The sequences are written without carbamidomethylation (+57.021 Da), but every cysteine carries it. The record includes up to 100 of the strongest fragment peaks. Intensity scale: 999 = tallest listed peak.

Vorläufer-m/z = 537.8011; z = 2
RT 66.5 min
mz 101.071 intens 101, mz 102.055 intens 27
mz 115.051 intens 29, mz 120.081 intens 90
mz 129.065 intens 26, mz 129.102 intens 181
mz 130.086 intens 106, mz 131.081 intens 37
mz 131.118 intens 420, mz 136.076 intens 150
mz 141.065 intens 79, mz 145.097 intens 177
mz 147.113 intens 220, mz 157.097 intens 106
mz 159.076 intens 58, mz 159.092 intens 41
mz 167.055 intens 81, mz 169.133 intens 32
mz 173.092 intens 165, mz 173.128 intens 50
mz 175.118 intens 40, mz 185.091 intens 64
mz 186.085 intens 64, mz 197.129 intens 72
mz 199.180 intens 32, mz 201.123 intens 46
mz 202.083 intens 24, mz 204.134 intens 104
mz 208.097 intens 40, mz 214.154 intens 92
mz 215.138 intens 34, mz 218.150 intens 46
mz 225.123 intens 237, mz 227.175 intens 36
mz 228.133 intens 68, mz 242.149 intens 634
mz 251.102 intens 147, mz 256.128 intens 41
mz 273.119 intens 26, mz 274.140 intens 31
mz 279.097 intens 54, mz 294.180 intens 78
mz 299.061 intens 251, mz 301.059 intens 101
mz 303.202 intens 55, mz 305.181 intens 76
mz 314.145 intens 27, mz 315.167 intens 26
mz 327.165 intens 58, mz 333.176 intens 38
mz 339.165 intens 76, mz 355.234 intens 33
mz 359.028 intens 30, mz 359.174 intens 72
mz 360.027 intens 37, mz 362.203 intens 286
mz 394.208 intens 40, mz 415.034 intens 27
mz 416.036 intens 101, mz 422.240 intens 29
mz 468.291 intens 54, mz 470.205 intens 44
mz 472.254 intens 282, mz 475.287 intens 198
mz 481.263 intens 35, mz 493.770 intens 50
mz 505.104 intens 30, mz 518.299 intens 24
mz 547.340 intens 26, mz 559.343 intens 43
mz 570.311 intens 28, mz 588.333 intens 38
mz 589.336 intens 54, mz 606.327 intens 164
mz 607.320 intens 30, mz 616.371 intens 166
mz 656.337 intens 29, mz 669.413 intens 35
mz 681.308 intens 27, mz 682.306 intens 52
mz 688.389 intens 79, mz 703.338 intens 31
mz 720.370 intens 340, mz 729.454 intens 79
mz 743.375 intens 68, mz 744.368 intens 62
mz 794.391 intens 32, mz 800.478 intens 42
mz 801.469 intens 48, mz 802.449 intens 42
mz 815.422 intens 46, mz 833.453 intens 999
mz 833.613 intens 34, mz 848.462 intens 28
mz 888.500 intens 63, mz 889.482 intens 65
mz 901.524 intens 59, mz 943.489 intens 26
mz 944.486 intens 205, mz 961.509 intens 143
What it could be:
1. IQLNMLGSAK, 99%
PTMs: none; Molecular formula: C46H83N13O14S; Calculated monoisotopic mass: 1073.5903 Da; Precursor error: -2.5 ppm; Measured neutral mass: 1073.588 Da
Fragment ions:
833.453,y8
242.149,b2
720.370,y7
362.203,y4
472.254,y9-18^2
225.123,b2-17
147.113,y1
944.486,y9-17
475.287,y5
129.102,y1-18
606.327,y6
961.509,y9
130.086,y1-17
101.071,immonium Q
214.154,a2
141.065,internal SA-18
305.181,y3
359.174,internal LNM
228.133,internal LN
159.076,internal SA
201.123,y2-17
218.150,y2
131.081,internal SA-28
481.263,y9^2
355.234,b3
703.338,y7-17

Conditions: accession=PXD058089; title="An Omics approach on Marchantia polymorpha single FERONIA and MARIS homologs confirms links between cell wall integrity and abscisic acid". Organism: Marchantia polymorpha. The sample: run type: fraction series; material: thallus with rhizoids; pooled conditions: Tak-1, Tak-2, Mpfer-1, Mpmri-1; extract: strong cation exchange fractionation; fraction: SCX fraction 5. Proteins were subjected to digestion with trypsin. Run on Q Exactive Plus, fragmented with HCD.